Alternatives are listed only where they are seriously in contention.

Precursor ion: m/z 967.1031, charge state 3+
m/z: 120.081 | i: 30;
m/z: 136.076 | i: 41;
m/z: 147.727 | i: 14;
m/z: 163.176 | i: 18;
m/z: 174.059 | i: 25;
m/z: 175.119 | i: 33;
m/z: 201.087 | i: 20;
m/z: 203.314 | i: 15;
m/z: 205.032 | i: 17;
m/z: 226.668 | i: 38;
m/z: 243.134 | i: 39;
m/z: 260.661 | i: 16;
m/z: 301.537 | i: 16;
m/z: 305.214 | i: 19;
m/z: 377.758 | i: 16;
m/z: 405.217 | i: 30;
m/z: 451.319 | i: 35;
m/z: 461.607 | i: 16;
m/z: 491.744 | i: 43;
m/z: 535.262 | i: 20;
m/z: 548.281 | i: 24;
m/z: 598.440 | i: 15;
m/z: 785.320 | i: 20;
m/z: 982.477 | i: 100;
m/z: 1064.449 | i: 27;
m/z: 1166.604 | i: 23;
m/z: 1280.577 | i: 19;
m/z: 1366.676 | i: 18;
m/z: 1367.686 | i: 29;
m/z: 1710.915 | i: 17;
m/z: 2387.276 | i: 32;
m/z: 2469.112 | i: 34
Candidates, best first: {"(+42.01)-MDPLRAQQLAAELEVEM(+15.99)MADM(+15.99)YNR": "low, 50%", "(+42.01)-MDPLRAQQLAAELEVEMM(+15.99)ADM(+15.99)YNR": "very low, 30%", "(+42.01)-MDPLRAQQLAAELEVEM(+15.99)M(+15.99)ADMYNR": "very low, 5%"}
The peaks do not settle the modification site.
Source protein: Mitochondrial import inner membrane translocase subunit Tim10 (TIMM10, P62072) | Observed mass: 2898.287 Da
Marked peaks (first sequence):
m/z: 120.081 | i: 30 | ann: ?;
m/z: 136.076 | i: 41 | ann: Imm-Y;
m/z: 147.727 | i: 14 | ann: ?;
m/z: 163.176 | i: 18 | ann: ?;
m/z: 174.059 | i: 25 | ann: b1;
m/z: 175.119 | i: 33 | ann: y1;
m/z: 201.087 | i: 20 | ann: ?;
m/z: 203.314 | i: 15 | ann: ?;
m/z: 205.032 | i: 17 | ann: ?;
m/z: 226.668 | i: 38 | ann: ?;
m/z: 243.134 | i: 39 | ann: ?;
m/z: 260.661 | i: 16 | ann: ?;
m/z: 301.537 | i: 16 | ann: ?;
m/z: 305.214 | i: 19 | ann: ?;
m/z: 377.758 | i: 16 | ann: ?;
m/z: 405.217 | i: 30 | ann: ?;
m/z: 451.319 | i: 35 | ann: ?;
m/z: 461.607 | i: 16 | ann: ?;
m/z: 491.744 | i: 43 | ann: b8++;
m/z: 535.262 | i: 20 | ann: y4-CH4SO;
m/z: 548.281 | i: 24 | ann: b9++;
m/z: 598.440 | i: 15 | ann: ?;
m/z: 785.320 | i: 20 | ann: y6;
m/z: 982.477 | i: 100 | ann: b8;
m/z: 1064.449 | i: 27 | ann: ?;
m/z: 1166.604 | i: 23 | ann: b10;
m/z: 1280.577 | i: 19 | ann: ?;
m/z: 1366.676 | i: 18 | ann: b12;
m/z: 1367.686 | i: 29 | ann: b12 isotope;
m/z: 1710.915 | i: 17 | ann: ?;
m/z: 2387.276 | i: 32 | ann: ?;
m/z: 2469.112 | i: 34 | ann: ?

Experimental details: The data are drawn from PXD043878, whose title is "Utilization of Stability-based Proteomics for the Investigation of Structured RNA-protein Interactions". The sample is from Homo sapiens. Recorded for this sample: strain: LNCaP; material: nuclear lysate. Proteins were cut into peptides with trypsin. Instrument used: Orbitrap Exploris 480. Fragmentation used: HCD.